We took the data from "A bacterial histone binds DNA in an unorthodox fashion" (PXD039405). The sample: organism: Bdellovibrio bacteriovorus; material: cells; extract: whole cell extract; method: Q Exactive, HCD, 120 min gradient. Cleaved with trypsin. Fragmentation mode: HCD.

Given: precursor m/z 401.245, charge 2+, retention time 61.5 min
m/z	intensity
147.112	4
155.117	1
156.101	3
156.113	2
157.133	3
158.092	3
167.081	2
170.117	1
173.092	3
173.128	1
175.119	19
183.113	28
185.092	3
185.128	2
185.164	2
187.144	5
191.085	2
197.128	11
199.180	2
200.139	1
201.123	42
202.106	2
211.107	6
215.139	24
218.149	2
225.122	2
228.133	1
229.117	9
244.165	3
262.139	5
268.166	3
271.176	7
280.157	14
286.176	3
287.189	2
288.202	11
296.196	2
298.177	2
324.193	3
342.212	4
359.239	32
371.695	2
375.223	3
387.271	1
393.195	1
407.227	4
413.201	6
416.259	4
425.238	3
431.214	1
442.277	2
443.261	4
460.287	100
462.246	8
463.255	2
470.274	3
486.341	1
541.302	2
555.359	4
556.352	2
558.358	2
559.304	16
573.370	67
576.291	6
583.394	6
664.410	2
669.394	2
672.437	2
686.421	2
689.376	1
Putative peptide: EVITAIR
Probability correct: 99%
Modifications: none; Monoisotopic mass: 800.4756 Da; Backbone bonds with an ion: 6 of 6; Organism: Bdellovibrio bacteriovorus; Observed mass: 800.475 Da; Order not shown by the fragments: none
Annotation: 175.12 = y1 | 288.20 = y2 | 359.24 = y3 | 460.29 = y4 | 573.37 = y5 | 287.19 = y5++ | 672.44 = y6 | 229.12 = b2 | 158.09 = y1-NH3 | 271.18 = y2-NH3 | 342.21 = y3-NH3 | 442.28 = y4-H2O | 443.26 = y4-NH3 | 555.36 = y5-H2O | 211.11 = b2-H2O | 324.19 = b3-H2O | 425.24 = b4-H2O | 201.12 = a2 | 157.13 = AI-CO internal | 173.09 = TA internal | 185.13 = AI internal | 187.14 = IT-CO internal | 197.13 = IT-H2O internal | 215.14 = IT internal | 268.17 = ITA-H2O internal | 286.18 = ITA internal